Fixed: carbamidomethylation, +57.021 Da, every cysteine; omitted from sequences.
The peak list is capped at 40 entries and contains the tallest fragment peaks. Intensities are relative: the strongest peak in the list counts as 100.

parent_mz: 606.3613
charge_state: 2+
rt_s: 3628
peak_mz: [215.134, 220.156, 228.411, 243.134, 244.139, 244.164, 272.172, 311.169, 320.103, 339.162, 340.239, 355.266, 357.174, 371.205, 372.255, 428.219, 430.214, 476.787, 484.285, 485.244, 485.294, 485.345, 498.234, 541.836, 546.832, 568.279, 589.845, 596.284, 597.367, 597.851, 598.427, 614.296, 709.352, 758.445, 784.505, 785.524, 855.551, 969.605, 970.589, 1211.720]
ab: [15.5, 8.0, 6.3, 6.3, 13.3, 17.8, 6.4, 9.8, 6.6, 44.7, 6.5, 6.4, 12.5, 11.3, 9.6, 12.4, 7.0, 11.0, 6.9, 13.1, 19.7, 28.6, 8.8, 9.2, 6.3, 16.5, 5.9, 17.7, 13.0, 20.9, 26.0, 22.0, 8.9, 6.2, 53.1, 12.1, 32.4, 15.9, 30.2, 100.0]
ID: ELNAWILKPK, near certain
Modifications: none; Chemical formula: C58H94N14O14; Calculated monoisotopic mass: 1210.7074 Da; Precursor mass error: +0.5 ppm; Matched intensity: 71%; Observed mass: 1210.708 Da
Annotated peaks: y2 at 244.16 | y3 at 372.26 | y4 at 485.35 | y5 at 598.43 | y6 at 784.51 | y7 at 855.55 | y8 at 969.61 | y8^2 at 485.29 | y9^2 at 541.84 | b2 at 243.13 | b3 at 357.17 | b4 at 428.22 | b5 at 614.30 | y8-17^2 at 476.79 | b3-18 at 339.16 | b5-18 at 596.28 | parent-18^2 at 597.37 | parent-17^2 at 597.85 | parent at 1211.72 | AWI internal at 371.21

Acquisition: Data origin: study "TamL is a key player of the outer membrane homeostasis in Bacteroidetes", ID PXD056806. Taxonomy: Flavobacterium johnsoniae. Experimental condition: medium: CYE medium. Proteins were subjected to digestion with trypsin. Data were collected on timsTOF Pro.